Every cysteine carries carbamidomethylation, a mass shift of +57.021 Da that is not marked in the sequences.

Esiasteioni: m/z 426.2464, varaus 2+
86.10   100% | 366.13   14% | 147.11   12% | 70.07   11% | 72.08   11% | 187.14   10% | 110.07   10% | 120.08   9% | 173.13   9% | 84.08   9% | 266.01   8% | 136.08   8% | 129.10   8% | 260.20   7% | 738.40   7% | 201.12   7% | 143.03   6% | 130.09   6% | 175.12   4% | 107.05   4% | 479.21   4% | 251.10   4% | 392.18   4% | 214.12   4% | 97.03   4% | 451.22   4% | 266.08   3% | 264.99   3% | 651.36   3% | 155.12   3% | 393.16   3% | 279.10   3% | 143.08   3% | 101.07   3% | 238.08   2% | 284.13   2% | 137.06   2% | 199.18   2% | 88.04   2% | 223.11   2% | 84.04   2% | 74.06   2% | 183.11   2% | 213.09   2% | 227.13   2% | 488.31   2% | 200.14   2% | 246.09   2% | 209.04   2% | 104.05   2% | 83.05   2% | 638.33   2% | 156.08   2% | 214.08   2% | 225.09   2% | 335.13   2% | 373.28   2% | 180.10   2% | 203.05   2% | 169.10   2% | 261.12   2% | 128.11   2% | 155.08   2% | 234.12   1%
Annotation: y1 +K 147.11 | y2 +L 260.20 | y3 +I 373.28 | y4 +D 488.31 | y5 +Y 651.36 | b2 +SL 201.12 | b4 +YD 479.21 | y1-H2O 129.10 | y1-NH3 130.09 | b2-H2O 183.11 | a2 173.13 | a4 451.22 | internal YD-CO 251.10 | internal YD 279.10 | internal LYD 392.18 | K-NH3 immonium 84.08 | L/I immonium 86.10 | D immonium 88.04 | Y immonium 136.08
Interpretation: SLYDILK - long shot or SIYDIIK - long shot or SIYDLIK - long shot

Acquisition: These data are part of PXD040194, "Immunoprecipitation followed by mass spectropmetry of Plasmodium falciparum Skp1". Sample species: Plasmodium falciparum 3D7. The protease used was trypsin. Mass spectrometer: Q Exactive HF. Fragmentation method: HCD.